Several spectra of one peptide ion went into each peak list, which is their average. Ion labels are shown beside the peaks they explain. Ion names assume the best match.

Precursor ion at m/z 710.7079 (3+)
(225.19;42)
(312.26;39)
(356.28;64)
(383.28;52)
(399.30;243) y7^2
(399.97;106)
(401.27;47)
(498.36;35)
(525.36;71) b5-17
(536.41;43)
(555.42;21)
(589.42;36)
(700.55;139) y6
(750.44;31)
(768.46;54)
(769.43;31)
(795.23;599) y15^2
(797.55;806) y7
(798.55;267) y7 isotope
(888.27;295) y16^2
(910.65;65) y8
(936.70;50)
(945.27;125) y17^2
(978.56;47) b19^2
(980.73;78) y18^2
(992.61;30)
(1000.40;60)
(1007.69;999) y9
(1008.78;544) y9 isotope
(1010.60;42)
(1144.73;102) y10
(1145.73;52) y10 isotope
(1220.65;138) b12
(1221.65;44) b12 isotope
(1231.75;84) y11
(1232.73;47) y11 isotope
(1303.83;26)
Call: IGANWGTQASHPLPPETVVR [99%]
PTMs: none | Monoisotopic mass: 2129.1018 Da | Intensity explained: 85%

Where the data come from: Derived from Zea mays. Fragmented by HCD. Fragment m/z values are accurate only to about 0.5.